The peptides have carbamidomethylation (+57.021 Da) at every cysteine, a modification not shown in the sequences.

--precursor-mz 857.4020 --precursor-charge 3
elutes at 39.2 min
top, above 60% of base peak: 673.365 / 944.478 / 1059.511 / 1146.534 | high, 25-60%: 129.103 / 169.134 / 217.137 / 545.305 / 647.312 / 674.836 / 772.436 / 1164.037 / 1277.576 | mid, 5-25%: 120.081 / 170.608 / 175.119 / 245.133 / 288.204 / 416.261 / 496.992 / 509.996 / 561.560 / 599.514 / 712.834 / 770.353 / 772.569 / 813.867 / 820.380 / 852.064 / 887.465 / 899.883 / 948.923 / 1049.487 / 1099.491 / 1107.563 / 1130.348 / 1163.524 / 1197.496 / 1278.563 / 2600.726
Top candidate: LMKDNKETFGEMSDGDVQEQLR 0.99
Mods: none; Formula: C106H172N30O40S2; Calculated monoisotopic mass: 2569.1789 Da; Matched intensity: 72%; Bond coverage: 14 of 21; Protein match: Matrix-remodeling-associated protein 7 (MXRA7, P84157); Location: 179-200; Observed mass: 2569.184 Da
Peak assignments: y10 = 1146.534, y8 = 944.478, y9 = 1059.511, y5 = 673.365, y6 = 772.436, y4 = 545.305, a2 = 217.137, b11++ = 647.312, y11 = 1277.576, b14++ = 813.867, b2 = 245.133, y1 = 175.119, y20++ = 1163.524, y7 = 887.465, F immonium = 120.081, b16++ = 899.883, b9 = 1107.563, y19++ = 1099.491, b12++ = 712.834, y3 = 416.261, y2 = 288.204

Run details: The biological material was derived from Homo sapiens. Proteins were digested with trypsin. Fragmentation by HCD.